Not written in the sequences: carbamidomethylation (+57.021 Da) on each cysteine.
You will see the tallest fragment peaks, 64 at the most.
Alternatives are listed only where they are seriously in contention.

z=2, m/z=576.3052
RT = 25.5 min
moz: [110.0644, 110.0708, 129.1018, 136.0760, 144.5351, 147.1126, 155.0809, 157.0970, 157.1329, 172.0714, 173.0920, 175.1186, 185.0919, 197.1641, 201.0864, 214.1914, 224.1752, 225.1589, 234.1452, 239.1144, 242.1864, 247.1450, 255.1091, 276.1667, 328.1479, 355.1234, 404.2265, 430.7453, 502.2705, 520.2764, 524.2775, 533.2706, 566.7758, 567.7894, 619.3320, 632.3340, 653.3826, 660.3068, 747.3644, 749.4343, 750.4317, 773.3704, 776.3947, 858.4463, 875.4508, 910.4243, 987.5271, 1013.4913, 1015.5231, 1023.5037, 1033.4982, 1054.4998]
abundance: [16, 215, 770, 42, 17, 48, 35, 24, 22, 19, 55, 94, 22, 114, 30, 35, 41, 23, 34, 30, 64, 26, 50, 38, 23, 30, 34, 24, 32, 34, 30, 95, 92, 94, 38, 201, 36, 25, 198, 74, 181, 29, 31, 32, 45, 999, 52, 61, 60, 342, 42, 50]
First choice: KIYDVEQTR
Confidence: near certain
Modifications: none
Calculated mass: 1150.5982 Da
Bond coverage: 8 of 8
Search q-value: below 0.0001
Labelled peaks: imm(Y) 136.0760 | y1+ 175.1186 | a2+ 214.1914 | b2-H2O+ 224.1752 | b2-NH3+ 225.1589 | b2+ 242.1864 | y2+ 276.1667 | y3+ 404.2265 | b4-H2O+ 502.2705 | b4+ 520.2764 | y4+ 533.2706 | precursor-NH3++ 567.7894 | y5+ 632.3340 | y6+ 747.3644 | b7-H2O+ 858.4463 | y7+ 910.4243 | y8+ 1023.5037

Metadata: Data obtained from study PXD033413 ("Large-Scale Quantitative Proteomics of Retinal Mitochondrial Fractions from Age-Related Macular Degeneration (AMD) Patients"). Source species: Homo sapiens. Protein digestion was performed with trypsin. The spectra were recorded on Orbitrap Fusion Lumos.